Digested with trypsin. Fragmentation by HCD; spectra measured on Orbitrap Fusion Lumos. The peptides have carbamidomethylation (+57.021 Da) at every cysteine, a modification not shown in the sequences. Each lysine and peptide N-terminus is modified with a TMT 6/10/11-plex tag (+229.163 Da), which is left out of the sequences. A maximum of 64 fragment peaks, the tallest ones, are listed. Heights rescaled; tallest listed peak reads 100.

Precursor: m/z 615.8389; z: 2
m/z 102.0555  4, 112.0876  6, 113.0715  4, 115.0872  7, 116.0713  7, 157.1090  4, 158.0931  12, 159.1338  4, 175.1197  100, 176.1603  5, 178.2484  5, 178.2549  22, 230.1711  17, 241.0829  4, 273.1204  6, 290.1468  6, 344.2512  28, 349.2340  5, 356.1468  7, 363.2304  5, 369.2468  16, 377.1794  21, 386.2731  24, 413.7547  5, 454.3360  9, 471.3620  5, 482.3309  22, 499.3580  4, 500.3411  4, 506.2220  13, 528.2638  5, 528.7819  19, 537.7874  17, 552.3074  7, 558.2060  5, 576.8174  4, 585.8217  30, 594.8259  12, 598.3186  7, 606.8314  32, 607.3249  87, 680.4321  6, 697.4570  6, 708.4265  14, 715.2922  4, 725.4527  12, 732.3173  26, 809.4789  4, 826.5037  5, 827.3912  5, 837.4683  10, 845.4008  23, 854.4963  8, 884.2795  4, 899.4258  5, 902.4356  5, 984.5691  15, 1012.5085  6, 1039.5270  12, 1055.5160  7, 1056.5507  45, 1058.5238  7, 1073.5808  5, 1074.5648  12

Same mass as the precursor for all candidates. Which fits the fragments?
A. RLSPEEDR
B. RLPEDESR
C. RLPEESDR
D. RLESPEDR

Choose C, RLPEESDR. Totals of matched b and y ions: 8 for A, 10 for B, 13 for C and 8 for D.

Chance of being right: 99%
Peak labels: 102.0555 = imm E; 112.0876 = imm R-NH3; 157.1090 = y1-H2O; 158.0931 = y1-NH3; 175.1197 = y1; 230.1711 = whole tag; 273.1204 = y2-NH3; 290.1468 = y2; 356.1468 = int(PEE); 363.2304 = b4²⁺; 377.1794 = y3; 386.2731 = b1; 471.3620 = a2; 482.3309 = b2-NH3; 499.3580 = b2; 506.2220 = y4; 528.7819 = b7²⁺; 558.2060 = int(PEESD); 606.8314 = prec-H2O²⁺; 607.3249 = prec-NH3²⁺; 697.4570 = a4; 708.4265 = b4-NH3; 715.2922 = y6-NH3; 725.4527 = b4; 732.3173 = y6; 826.5037 = a5; 827.3912 = y7-H2O; 837.4683 = b5-NH3; 845.4008 = y7; 854.4963 = b5; 1039.5270 = b7-NH3; 1056.5507 = b7